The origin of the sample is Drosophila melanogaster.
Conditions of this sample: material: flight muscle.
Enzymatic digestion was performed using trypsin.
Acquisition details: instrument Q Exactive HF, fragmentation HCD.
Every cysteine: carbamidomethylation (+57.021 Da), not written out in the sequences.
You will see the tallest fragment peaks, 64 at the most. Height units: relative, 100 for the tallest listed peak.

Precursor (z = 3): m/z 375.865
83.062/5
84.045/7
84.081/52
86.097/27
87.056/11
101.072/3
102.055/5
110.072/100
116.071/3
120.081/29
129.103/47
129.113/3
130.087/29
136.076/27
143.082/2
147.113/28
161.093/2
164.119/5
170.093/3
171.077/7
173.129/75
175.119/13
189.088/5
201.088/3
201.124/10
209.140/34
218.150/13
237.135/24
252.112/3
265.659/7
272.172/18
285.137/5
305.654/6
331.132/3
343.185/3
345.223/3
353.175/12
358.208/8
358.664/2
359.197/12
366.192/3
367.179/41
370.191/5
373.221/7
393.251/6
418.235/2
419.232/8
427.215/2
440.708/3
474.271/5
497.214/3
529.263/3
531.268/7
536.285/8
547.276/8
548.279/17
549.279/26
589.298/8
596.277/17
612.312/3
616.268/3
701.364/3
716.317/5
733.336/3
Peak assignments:
147.113	y(1) +K
393.251	y(3) +FV
265.659	y(4)^2 +H
237.135	b(2) +HV
596.277	b(6)
733.336	b(7) +H
440.708	b(8)^2 +F
129.103	y(1)-H2O
130.087	y(1)-NH3
716.317	b(7)-NH3
358.664	b(7)-NH3^2
209.140	a(2)
370.191	parent-NH3^3
84.081	imm(K-NH3)
87.056	imm(N)
110.072	imm(H)
120.081	imm(F)
Ranking:
1. HVSTGNHFVK	99%
PTMs: none
Monoisotopic mass: 1124.5727 Da
Explained intensity: 47%
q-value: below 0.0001
From protein: Thioredoxin domain-containing protein 5 homolog (prtp, Q9VYV3)
Protein positions: 179-188
Protein's organism: Drosophila melanogaster
Precursor neutral mass: 1124.573 Da
Stretches of unproven order: H1-V2, S3-N6